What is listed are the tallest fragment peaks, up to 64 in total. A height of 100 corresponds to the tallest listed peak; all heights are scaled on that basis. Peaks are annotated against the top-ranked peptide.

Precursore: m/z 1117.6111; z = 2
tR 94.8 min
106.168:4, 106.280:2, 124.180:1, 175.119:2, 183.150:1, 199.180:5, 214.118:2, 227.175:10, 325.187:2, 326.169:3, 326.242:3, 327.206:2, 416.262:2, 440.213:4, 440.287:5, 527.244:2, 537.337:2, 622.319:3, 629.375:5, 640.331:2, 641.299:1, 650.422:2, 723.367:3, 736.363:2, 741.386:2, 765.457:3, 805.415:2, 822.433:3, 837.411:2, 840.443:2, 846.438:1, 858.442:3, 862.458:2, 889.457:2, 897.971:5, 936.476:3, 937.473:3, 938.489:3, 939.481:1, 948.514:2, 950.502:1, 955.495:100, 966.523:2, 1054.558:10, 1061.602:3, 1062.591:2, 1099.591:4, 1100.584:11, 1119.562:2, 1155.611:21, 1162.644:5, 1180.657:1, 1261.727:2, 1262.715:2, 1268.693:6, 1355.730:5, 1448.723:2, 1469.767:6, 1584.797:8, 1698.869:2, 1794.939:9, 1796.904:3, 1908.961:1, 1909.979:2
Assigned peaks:
  175.119 y1
  416.262 y3
  629.375 y5
  858.442 y8
  955.495 y9
  1054.558 y10
  1155.611 y11
  1268.693 y12
  1355.730 y13
  1469.767 y14
  1584.797 y15
  1794.939 y17
  897.971 y17 2+
  1908.961 y18
  227.175 b2
  326.242 b3
  440.287 b4
  537.337 b5
  650.422 b6
  765.457 b7
  966.523 b9
  1180.657 b11
  889.457 y17-NH3 2+
  862.458 b8-NH3
  948.514 b9-H2O
  1061.602 b10-H2O
  1062.591 b10-NH3
  1162.644 b11-H2O
  1261.727 b12-H2O
  199.180 a2
  214.118 int VN
  325.187 int NPI
  326.169 int PID
  440.213 int NPID
  527.244 int PIDNS
  640.331 int PIDNSI
  1909.979 y18 13C
Best match: ILVNPIDNSITVPGGDNVQLR
How sure: secure
Matched intensity: 79%; Backbone bonds with an ion: 15 of 20; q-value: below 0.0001

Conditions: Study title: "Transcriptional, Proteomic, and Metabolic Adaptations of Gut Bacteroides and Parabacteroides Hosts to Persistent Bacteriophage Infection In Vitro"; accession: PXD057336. Digestion of the proteins employed trypsin. Which instrument and fragmentation? Orbitrap Exploris 480 and HCD.